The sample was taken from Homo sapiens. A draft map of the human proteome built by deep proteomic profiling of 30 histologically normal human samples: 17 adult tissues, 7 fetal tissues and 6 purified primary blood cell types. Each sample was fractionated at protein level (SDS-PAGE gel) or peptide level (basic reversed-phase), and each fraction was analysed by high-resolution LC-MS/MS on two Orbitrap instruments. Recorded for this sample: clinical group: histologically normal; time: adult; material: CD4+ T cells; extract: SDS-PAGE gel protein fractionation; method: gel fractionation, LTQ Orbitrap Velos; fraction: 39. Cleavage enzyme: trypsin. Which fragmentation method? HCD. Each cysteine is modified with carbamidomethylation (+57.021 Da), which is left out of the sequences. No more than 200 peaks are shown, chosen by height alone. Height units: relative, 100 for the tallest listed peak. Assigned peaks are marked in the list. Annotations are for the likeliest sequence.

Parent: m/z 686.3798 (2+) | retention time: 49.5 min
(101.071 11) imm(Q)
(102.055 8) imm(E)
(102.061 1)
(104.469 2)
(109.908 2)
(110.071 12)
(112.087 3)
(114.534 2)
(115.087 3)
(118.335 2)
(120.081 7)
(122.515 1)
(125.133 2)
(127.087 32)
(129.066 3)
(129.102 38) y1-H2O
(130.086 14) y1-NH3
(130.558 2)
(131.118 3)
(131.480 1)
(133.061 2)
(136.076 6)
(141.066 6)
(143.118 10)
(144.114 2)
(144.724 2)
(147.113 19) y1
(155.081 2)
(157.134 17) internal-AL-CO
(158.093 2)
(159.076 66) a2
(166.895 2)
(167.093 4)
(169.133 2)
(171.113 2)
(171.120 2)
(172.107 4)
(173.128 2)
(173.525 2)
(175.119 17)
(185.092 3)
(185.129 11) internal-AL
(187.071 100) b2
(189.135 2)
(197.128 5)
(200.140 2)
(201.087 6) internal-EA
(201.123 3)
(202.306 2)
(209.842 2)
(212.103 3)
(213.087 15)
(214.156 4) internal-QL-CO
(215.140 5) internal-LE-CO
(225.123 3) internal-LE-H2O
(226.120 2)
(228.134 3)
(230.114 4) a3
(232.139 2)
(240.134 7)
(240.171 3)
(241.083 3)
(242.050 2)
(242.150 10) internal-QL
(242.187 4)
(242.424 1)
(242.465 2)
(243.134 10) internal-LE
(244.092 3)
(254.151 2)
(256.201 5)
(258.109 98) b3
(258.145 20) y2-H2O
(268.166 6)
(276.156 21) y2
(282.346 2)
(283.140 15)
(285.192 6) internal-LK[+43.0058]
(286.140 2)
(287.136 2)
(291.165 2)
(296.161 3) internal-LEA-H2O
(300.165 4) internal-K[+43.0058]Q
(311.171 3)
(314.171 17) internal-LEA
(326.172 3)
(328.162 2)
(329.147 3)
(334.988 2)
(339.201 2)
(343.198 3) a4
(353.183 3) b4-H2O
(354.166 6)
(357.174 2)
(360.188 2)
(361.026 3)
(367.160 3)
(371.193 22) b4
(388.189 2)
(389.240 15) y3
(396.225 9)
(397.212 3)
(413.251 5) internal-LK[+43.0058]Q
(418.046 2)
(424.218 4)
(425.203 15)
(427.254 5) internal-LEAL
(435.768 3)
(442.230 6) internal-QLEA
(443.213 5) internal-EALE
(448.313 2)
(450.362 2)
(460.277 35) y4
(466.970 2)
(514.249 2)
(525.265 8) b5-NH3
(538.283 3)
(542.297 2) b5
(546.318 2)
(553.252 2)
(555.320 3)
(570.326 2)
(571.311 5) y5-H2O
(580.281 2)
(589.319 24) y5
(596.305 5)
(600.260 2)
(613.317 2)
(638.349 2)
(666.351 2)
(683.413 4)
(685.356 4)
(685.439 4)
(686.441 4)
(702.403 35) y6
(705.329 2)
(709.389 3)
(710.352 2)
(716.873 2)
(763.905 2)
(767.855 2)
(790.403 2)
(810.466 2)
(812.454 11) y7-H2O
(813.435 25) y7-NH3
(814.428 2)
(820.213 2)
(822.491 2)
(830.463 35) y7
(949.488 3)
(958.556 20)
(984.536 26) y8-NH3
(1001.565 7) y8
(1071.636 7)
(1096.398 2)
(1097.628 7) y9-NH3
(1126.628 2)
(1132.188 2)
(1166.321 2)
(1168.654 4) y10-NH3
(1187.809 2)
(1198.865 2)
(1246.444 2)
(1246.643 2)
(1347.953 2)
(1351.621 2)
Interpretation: DAALK[+43.0058]QLEALEK, probability 0.99
Mods: carbamylation on K5 | Formula: C59H102N16O21 | Theoretical neutral mass: 1370.7405 Da | Error: +3.3 ppm | Matched intensity: 64% | Organism: Homo sapiens